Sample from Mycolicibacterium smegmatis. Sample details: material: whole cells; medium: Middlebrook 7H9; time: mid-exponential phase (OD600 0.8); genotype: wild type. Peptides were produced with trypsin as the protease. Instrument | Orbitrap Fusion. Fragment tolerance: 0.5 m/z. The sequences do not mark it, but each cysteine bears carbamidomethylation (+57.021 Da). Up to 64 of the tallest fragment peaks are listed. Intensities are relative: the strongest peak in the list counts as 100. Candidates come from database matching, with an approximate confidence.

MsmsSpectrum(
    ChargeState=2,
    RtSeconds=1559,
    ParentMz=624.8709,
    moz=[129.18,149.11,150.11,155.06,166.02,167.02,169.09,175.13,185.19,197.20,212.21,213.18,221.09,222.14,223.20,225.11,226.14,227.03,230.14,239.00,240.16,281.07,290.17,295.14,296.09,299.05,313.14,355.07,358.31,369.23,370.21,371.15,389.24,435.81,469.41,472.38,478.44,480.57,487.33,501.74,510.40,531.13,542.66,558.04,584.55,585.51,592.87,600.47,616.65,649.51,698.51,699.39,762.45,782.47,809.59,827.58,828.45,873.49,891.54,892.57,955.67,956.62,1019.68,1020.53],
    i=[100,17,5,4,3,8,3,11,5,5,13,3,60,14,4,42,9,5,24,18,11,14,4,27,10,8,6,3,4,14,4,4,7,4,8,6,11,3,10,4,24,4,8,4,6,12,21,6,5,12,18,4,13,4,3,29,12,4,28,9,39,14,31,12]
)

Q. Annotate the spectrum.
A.
175.13,y1
212.21,b2-18
230.14,b2
358.31,b3
389.24,y3
469.41,b4-18
487.33,b4
510.40,y8^2+
600.47,b5
649.51,y5
762.45,y6
873.49,y7-18
891.54,y7
892.57,y7 isotope
955.67,b8-18
1019.68,y8
1020.53,y8 isotope

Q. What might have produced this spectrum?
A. TKKEILM(+15.99)LTR - 99%

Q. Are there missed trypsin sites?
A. 2 skipped, after K2 and K3.

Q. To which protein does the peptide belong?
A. Small ribosomal subunit protein uS2 (rpsB, A0QVB8), residues 130 to 139.